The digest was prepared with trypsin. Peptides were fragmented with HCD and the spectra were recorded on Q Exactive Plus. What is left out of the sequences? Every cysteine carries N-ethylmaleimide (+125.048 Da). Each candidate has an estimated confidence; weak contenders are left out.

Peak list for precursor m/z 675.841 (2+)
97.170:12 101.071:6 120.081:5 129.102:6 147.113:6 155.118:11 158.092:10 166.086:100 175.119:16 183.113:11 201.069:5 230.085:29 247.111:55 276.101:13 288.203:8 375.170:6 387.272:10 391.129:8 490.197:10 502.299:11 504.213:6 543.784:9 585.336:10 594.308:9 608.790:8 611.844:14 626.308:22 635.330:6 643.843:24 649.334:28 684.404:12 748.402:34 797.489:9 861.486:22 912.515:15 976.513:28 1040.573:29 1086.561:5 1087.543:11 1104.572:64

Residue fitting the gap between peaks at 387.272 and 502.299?
It works out to 115.027, which fits aspartate (D) (residue mass 115.027).

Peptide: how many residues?
The peptide is 11 residues long.

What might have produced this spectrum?
VM(ox)QDLVM(ox)DVLR
Estimated probability: 99%

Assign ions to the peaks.
101.071 (imm(Q)); 158.092 (y1-NH3); 175.119 (y1); 183.113 (b2-CH4SO); 247.111 (b2); 276.101 (internal M(ox)Q); 288.203 (y2); 375.170 (b3); 387.272 (y3); 391.129 (internal M(ox)QD); 490.197 (b4); 502.299 (y4); 504.213 (internal M(ox)QDL); 543.784 (y9-H2O 2+); 585.336 (y5-CH4SO); 594.308 (y10-CH4SO 2+); 626.308 (y10 2+); 643.843 (p-CH4SO 2+); 649.334 (y5); 684.404 (y6-CH4SO); 748.402 (y6); 797.489 (y7-CH4SO); 861.486 (y7); 912.515 (y8-CH4SO); 976.513 (y8); 1040.573 (y9-CH4SO); 1086.561 (y9-H2O); 1087.543 (y9-NH3); 1104.572 (y9)

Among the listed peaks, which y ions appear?
y1, y2, y3, y4, y5, y6, y7, y8, y9 and y10.

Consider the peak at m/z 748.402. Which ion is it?
The signal at m/z 748.402 corresponds to y6, namely the last 6 residues (VMDVLR), charge 1+.

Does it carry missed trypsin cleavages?
Missed cleavages: none.